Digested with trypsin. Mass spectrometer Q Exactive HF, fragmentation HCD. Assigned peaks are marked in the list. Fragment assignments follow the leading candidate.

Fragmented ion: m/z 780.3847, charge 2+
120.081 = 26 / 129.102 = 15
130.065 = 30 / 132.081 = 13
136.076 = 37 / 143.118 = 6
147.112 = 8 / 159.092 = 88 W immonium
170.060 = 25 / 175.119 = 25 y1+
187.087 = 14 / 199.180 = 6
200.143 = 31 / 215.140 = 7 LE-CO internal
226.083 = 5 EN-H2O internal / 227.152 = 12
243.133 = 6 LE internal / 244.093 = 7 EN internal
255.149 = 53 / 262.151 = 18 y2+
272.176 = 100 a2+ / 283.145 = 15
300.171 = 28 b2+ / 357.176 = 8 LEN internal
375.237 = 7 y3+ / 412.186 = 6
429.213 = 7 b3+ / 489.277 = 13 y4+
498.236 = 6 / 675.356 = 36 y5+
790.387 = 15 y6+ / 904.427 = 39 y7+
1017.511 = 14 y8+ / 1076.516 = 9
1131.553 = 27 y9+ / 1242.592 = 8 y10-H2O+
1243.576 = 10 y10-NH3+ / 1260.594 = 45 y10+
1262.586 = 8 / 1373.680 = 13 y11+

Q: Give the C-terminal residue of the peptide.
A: Arginine [R].

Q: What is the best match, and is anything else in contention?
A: WLENLNDWNLSR
Certainty: confident

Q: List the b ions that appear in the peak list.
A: b2 and b3.

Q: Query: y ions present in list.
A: y1, y2, y3, y4, y5, y6, y7, y8, y9, y10 and y11.

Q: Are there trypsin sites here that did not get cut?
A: The peptide contains none.